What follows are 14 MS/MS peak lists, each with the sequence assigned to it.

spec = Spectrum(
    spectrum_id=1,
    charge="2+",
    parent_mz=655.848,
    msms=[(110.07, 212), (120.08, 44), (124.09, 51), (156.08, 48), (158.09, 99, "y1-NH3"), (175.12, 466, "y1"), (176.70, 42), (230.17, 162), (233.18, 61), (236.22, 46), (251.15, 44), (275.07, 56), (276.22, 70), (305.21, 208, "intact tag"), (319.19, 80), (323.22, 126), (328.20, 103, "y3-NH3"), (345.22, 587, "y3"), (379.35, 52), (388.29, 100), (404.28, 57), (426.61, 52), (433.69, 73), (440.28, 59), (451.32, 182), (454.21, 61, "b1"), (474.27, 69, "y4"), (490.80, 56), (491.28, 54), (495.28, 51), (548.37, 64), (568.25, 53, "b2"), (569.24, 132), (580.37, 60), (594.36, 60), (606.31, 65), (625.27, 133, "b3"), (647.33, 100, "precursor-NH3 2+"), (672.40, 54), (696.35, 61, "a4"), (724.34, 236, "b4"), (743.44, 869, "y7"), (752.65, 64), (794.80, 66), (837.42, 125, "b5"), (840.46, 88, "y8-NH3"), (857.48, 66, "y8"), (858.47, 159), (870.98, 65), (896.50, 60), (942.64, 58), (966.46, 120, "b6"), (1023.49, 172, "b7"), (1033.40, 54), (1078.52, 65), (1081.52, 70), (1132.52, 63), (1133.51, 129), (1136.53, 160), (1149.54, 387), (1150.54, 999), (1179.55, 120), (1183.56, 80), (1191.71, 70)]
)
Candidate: [+304.2071]-C[+45.9877]NGVLEGIR, 90%

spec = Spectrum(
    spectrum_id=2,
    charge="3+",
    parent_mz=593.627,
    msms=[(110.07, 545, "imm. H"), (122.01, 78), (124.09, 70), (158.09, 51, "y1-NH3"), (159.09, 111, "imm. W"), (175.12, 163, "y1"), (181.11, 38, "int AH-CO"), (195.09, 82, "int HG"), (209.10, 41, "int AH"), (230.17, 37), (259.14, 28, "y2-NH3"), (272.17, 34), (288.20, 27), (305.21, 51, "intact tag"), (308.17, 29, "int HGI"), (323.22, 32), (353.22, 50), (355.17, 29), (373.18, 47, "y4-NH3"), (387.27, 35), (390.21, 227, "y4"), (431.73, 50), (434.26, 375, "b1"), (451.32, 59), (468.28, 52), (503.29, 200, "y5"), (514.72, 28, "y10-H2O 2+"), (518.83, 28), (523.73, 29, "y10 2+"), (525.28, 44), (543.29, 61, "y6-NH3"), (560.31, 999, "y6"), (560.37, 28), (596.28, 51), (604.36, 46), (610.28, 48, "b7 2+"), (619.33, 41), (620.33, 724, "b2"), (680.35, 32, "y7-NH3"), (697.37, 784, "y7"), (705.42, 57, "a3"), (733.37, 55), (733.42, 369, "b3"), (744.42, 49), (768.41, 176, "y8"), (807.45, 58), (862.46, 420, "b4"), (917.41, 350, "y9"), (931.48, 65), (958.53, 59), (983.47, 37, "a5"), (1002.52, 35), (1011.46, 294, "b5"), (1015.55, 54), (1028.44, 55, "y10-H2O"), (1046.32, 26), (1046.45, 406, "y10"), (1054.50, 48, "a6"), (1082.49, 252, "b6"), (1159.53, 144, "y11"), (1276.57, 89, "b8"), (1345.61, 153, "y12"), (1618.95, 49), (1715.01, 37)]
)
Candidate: [+304.2071]-EWIEC[+45.9877]AHGIGGTR, 90%

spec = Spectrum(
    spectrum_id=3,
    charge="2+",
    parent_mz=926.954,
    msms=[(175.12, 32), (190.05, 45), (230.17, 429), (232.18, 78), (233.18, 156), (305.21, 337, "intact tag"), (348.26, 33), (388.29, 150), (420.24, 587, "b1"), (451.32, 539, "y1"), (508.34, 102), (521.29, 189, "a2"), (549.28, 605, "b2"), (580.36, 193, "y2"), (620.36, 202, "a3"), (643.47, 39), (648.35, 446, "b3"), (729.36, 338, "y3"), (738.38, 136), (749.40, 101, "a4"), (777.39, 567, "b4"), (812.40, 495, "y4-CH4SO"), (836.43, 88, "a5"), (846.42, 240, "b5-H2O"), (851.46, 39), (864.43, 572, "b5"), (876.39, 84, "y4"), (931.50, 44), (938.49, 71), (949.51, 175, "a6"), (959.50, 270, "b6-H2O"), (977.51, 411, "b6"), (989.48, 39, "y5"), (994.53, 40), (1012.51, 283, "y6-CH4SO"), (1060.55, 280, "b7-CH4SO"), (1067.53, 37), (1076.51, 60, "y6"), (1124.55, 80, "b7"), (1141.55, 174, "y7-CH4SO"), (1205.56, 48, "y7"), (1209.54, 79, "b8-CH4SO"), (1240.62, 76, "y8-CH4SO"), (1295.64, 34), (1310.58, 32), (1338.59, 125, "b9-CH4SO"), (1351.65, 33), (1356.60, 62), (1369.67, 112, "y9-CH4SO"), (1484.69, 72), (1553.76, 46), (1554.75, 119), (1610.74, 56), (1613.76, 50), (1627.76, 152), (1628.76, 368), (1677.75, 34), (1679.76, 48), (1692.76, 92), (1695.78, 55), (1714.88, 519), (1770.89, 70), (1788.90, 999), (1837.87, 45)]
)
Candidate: [+304.2071]-DEVESLM[+15.9949]C[+45.9877]EK[+304.2071], 90%

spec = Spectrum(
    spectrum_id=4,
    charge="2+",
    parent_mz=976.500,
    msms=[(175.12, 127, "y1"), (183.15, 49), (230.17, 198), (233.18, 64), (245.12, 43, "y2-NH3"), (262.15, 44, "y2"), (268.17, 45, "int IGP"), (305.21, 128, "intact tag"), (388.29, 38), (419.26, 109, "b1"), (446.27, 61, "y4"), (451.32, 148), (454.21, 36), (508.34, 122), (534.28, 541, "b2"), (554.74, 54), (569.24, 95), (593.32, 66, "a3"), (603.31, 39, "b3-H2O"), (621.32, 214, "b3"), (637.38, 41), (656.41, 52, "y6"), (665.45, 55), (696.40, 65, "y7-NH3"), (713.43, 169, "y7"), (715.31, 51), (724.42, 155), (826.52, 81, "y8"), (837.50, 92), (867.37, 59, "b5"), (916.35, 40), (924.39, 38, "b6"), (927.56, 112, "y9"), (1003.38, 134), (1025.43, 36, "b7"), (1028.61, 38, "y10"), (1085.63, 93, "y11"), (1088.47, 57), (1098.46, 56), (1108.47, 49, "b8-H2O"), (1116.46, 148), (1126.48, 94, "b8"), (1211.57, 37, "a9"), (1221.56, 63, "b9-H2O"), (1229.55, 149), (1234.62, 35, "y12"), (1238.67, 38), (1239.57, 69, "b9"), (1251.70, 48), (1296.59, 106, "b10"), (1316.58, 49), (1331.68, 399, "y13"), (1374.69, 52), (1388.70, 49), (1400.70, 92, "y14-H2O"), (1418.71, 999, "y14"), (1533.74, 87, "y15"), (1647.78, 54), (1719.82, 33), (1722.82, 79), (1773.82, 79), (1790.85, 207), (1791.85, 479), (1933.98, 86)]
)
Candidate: [+304.2071]-NDSPC[+45.9877]GTTIGPILASR, 90%

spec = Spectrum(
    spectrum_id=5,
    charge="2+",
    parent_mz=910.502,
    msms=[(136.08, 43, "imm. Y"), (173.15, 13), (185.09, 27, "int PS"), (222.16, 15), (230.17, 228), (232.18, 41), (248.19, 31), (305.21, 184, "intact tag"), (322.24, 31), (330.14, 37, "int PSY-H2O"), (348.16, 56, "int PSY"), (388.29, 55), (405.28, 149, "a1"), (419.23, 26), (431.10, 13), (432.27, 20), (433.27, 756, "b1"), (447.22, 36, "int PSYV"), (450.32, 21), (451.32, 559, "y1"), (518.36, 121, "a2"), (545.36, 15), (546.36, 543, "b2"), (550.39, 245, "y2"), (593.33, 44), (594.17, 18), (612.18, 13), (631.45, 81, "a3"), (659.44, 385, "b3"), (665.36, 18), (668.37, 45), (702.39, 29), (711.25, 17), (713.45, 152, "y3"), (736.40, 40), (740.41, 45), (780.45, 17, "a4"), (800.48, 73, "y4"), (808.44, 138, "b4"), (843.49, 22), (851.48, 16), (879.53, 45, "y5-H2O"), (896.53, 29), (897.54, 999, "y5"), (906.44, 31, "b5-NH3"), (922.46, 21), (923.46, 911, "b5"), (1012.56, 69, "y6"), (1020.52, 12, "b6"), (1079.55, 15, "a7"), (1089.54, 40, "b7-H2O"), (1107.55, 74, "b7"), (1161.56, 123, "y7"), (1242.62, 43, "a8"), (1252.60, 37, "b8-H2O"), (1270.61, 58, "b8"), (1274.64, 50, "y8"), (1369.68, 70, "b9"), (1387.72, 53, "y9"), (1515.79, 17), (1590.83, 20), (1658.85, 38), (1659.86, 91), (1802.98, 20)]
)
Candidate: [+304.2071]-QLIC[+45.9877]DPSYVK[+304.2071], 90%

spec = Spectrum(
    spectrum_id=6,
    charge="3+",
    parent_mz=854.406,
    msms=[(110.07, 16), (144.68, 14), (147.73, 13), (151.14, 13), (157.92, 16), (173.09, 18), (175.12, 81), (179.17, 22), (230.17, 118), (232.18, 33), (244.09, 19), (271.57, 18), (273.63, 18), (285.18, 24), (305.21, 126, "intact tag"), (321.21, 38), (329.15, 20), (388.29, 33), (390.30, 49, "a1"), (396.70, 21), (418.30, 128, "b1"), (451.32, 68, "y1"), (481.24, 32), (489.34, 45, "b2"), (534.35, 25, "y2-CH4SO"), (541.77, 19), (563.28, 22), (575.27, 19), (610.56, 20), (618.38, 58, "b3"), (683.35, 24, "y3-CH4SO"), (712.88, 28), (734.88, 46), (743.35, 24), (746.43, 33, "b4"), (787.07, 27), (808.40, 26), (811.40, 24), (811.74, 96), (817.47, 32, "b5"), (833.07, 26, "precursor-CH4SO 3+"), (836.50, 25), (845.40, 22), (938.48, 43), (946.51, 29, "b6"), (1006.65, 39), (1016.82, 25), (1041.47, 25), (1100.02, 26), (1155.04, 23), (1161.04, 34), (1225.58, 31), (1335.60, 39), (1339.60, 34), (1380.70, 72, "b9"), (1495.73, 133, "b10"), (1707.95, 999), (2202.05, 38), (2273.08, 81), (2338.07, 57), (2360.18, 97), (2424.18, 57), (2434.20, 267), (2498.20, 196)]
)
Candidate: [+304.2071]-LAEQAERYDDM[+15.9949]ATC[+45.9877]M[+15.9949]K[+304.2071], 90%

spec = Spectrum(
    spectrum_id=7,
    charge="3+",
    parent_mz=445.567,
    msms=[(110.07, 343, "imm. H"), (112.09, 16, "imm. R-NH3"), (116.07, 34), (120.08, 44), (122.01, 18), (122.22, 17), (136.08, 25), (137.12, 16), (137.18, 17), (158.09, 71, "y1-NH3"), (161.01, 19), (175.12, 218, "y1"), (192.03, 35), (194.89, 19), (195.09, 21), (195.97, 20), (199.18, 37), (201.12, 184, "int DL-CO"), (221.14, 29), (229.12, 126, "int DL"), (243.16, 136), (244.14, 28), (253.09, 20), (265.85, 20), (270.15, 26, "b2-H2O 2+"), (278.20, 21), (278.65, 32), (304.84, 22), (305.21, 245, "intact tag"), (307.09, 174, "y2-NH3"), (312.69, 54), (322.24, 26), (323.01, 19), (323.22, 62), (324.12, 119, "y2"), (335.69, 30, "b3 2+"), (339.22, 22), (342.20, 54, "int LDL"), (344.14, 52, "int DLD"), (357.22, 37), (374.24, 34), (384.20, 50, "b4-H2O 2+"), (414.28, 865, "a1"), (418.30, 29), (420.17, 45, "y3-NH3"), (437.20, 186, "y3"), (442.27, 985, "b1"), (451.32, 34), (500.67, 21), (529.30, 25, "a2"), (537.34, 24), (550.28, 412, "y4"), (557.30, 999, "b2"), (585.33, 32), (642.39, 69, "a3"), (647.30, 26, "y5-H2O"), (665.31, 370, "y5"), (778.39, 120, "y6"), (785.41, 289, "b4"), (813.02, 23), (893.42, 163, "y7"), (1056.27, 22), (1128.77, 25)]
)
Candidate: [+304.2071]-HDLDLIC[+45.9877]R, 90%

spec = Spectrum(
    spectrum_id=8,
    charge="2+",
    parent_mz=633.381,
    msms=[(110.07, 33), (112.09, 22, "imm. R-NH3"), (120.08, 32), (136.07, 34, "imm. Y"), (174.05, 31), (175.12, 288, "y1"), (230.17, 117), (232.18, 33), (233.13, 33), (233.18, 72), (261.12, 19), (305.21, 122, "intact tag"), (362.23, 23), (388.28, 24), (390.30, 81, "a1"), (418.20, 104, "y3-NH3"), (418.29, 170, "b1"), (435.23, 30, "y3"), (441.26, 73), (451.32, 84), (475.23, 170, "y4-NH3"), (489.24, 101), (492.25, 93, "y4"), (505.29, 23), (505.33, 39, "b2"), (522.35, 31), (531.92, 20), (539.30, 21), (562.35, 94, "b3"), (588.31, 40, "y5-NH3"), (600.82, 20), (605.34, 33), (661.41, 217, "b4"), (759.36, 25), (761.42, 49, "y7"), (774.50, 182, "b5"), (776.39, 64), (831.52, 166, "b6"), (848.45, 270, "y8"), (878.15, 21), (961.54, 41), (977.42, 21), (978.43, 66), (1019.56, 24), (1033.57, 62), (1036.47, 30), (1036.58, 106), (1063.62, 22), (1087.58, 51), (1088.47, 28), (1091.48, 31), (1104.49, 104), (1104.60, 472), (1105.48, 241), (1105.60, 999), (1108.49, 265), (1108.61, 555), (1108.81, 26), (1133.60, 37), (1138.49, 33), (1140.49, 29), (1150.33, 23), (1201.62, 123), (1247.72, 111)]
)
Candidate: [+304.2071]-ISGVIGPYR, 99%

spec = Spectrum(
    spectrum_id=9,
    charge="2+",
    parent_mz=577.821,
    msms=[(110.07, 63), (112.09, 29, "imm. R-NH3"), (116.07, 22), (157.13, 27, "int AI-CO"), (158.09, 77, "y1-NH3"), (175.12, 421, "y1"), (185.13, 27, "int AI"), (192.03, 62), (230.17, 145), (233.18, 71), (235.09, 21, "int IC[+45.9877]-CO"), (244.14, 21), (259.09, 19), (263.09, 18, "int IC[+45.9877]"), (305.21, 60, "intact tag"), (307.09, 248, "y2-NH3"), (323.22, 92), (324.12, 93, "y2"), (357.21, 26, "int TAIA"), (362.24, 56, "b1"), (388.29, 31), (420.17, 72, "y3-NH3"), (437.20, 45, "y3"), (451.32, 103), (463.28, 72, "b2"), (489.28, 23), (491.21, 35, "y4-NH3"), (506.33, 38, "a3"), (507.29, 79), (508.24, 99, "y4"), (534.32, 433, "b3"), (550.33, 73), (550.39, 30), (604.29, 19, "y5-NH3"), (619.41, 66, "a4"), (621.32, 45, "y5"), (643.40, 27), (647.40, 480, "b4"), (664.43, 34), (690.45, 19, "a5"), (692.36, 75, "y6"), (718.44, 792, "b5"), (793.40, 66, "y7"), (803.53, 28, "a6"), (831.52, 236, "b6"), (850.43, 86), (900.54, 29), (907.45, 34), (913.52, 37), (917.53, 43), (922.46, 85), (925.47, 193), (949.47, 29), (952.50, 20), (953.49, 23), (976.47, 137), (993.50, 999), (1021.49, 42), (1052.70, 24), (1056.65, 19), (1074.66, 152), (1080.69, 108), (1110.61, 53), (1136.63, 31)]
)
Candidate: [+304.2071]-GTAIAIC[+45.9877]R, 90%

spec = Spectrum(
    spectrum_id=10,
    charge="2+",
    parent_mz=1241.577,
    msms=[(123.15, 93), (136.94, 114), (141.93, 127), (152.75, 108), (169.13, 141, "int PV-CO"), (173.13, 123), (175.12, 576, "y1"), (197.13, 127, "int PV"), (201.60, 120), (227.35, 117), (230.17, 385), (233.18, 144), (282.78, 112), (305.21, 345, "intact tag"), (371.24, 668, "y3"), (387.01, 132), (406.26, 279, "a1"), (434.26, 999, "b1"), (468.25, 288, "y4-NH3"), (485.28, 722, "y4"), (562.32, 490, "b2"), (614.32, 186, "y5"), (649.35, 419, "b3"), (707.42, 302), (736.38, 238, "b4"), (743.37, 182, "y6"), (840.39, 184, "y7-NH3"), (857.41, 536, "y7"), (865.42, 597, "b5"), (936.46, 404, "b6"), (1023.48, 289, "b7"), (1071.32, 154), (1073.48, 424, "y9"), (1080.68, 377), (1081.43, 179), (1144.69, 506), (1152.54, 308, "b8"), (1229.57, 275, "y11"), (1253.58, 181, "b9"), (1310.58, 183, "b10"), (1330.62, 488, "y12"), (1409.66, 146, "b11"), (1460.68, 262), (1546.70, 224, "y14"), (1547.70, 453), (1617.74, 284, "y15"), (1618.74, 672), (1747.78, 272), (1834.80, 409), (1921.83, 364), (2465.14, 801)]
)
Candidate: [+304.2071]-EQSSEASETGVSENEENPVR, 99%

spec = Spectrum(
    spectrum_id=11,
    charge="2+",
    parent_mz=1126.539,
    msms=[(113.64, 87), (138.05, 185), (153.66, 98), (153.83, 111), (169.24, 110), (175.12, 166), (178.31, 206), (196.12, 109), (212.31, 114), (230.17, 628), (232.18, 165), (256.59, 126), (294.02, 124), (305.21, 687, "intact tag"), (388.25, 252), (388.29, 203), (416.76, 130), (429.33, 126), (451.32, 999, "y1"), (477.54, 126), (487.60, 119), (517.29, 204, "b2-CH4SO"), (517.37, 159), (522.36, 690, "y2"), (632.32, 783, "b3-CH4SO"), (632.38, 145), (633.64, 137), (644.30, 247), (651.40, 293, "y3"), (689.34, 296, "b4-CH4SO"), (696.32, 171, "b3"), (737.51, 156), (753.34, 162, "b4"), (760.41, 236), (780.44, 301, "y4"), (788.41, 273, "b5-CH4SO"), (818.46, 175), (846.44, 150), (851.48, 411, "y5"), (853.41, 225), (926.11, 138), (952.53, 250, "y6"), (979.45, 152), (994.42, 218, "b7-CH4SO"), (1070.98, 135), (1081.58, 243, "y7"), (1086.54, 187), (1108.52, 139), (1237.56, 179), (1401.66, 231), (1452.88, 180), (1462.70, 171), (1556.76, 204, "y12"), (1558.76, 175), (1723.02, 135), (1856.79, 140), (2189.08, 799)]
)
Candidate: [+304.2071]-M[+15.9949]EDGVGC[+45.9877]LETAEEAK[+304.2071], 90%

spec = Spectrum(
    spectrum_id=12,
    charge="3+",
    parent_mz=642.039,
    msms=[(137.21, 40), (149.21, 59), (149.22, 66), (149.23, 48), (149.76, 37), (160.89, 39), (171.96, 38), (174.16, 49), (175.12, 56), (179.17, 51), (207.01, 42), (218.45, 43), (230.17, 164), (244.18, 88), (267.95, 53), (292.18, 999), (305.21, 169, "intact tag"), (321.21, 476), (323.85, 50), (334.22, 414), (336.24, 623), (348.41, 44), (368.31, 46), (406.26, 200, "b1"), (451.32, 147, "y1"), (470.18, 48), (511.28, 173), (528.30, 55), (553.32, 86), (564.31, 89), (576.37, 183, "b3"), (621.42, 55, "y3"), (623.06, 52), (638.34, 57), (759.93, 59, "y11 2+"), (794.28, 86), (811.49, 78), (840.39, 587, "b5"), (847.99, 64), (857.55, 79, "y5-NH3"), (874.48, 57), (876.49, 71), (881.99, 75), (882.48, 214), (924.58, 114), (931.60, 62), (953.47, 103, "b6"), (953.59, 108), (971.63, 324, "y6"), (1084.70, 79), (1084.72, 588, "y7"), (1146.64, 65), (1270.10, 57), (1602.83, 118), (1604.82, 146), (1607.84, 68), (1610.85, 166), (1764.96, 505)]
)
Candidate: [+304.2071]-TAVC[+45.9877]DIPPRGLK[+304.2071], 90%

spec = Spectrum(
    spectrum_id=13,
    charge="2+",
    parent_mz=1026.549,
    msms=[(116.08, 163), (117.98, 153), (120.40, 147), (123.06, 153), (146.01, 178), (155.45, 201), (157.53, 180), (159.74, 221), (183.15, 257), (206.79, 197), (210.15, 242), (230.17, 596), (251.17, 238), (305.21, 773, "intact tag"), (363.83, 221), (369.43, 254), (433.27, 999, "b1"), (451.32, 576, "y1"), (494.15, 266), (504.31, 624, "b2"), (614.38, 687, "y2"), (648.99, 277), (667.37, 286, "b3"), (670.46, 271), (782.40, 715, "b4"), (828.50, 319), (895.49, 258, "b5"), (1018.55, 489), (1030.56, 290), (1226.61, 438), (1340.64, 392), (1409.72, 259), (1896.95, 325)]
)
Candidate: [+304.2071]-QAYDLQSDNVYK[+304.2071], 99%

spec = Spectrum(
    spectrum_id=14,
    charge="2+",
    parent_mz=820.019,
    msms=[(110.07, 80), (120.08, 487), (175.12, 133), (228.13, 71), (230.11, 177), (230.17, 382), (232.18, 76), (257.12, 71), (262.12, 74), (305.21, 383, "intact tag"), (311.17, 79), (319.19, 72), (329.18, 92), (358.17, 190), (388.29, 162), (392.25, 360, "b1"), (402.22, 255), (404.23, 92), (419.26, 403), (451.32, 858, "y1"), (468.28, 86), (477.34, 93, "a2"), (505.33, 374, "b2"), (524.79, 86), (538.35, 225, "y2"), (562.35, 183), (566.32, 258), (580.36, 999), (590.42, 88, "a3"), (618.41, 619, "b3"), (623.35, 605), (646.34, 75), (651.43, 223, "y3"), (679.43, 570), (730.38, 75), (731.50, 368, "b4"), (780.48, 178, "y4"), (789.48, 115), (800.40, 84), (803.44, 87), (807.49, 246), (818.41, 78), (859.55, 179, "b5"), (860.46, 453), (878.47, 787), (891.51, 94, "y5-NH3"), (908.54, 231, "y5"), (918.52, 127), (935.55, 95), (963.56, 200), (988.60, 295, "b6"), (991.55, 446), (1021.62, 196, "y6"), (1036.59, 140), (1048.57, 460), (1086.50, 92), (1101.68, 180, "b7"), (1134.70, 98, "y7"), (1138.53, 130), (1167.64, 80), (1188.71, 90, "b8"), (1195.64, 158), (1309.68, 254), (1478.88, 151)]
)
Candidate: [+304.2071]-SLLIQELSK[+304.2071], 99%

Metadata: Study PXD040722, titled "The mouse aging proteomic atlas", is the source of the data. In terms of species, the sample is from Mus musculus. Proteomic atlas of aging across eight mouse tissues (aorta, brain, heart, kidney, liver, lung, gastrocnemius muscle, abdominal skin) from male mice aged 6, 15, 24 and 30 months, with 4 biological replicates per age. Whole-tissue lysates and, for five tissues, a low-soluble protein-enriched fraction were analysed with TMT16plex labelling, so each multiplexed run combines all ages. Protease for the digest: trypsin. The spectra were recorded on Orbitrap Fusion Lumos.